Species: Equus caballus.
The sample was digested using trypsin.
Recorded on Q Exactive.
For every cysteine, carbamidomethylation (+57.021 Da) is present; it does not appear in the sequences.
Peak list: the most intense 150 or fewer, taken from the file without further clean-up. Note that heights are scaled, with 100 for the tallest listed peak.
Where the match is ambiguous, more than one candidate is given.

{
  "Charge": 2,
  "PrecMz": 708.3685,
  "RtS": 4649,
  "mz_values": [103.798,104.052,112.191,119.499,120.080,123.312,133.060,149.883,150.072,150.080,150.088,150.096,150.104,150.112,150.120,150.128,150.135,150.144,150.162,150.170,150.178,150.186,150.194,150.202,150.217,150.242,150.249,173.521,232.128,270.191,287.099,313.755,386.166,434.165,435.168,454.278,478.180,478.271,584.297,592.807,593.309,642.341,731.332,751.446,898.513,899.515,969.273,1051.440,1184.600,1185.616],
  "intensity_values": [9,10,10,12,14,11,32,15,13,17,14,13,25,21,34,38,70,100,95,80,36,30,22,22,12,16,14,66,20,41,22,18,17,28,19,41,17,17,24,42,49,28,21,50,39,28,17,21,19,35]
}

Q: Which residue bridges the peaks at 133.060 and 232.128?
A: The difference is 99.068, which corresponds to valine (V), residue mass 99.068.

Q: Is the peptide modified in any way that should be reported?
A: No, none to report.

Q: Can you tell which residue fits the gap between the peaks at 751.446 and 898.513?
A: Gap: 147.067 | Match: phenylalanine (F) | Residue mass: 147.068

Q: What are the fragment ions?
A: 133.060: y1 +N | 232.128: y2 +V | 270.191: b2 +RL | 454.278: b4 +PS | 751.446: b7 +PSL | 898.513: b8 +F | 478.271: b9++ +G | 1184.600: b11 +ND | 592.807: b11++ | 642.341: b12++ +V | 584.297: b11-NH3++ | 287.099: internal-GND | 386.166: internal-GNDV | 434.165: internal-FGND | 120.080: imm(F) | 593.309: b11++ isotope | 899.515: b8 isotope

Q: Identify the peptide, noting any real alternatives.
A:
1. RLPSPSLFGNDVN [0.99]

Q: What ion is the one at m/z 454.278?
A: Identity of m/z 454.278: b4 - the first 4 residues (RLPS), charge 1+.

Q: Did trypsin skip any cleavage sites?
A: Number missed: 1, directly after R1.